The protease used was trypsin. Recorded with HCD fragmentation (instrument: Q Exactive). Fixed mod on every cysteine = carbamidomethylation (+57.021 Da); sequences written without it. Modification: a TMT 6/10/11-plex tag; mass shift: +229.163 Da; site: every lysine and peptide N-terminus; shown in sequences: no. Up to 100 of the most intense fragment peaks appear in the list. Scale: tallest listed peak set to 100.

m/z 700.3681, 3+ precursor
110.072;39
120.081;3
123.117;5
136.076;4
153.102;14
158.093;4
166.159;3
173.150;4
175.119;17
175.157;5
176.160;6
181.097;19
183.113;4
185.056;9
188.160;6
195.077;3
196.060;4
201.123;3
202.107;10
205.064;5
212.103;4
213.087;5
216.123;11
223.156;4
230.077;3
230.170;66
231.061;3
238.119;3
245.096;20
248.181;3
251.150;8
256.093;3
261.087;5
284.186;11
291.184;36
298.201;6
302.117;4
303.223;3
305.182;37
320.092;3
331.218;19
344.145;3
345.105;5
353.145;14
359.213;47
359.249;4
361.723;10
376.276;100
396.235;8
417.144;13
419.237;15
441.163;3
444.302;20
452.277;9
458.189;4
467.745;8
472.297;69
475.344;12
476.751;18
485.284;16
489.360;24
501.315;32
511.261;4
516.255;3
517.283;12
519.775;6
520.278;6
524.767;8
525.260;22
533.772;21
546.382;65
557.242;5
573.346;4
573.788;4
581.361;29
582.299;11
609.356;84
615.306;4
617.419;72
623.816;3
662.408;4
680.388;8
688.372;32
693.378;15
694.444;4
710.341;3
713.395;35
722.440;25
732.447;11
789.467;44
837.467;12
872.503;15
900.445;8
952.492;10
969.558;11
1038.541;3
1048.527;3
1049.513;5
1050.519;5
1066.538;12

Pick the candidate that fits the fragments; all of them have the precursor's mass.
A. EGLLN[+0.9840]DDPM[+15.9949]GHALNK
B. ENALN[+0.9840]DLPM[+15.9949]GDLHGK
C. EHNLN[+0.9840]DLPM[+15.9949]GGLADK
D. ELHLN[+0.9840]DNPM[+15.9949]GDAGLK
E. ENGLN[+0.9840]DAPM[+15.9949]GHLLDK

Choice D (ELHLN[+0.9840]DNPM[+15.9949]GDAGLK). Matches (b and y ions) = 2 for A, 2 for B, 8 for C, 20 for D and 2 for E.

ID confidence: almost certain
Peak labels: 376.276 [y1]; 609.356 [b3]; 617.419 [y4]; 472.297 [b2]; 230.170 [intact tag]; 546.382 [y3]; 359.213 [b1]; 789.467 [y6]; 110.072 [immonium H]; 305.182 [b3^2]; 581.361 [a3]; 722.440 [b4]; 489.360 [y2]; 525.260 [b7-NH3^2]; 533.772 [b7^2]; 444.302 [a2]; 245.096 [internal PM[+15.9949]]; 331.218 [a1]; 476.751 [b6^2]; 485.284 [y8-CH4SO^2]; 419.237 [b5^2]; 872.503 [y7-CH4SO]; 417.144 [internal PM[+15.9949]GD]; 837.467 [b5]; 1066.538 [b7]; 517.283 [y8^2]; 732.447 [y5]; 969.558 [y8-CH4SO]; 582.299 [b8^2]; 361.723 [b4^2]; 952.492 [b6]; 251.150 [internal LH]; 467.745 [b6-H2O^2]; 524.767 [b7-H2O^2]; 1050.519 [b7-NH3+i]; 345.105 [internal N[+0.9840]DN]; 1049.513 [b7-NH3]; 205.064 [internal M[+15.9949]G]; 359.249 [y1-NH3]; 212.103 [internal NP]; 694.444 [a4]; 223.156 [internal LH-CO]; 573.788 [b8-NH3^2]; 302.117 [internal PM[+15.9949]G]; 458.189 [internal LN[+0.9840]DN]; 231.061 [internal N[+0.9840]D]; 1048.527 [b7-H2O]; 344.145 [internal LN[+0.9840]D]; 230.077 [internal DN]; 1038.541 [a7]; 320.092 [internal M[+15.9949]GD]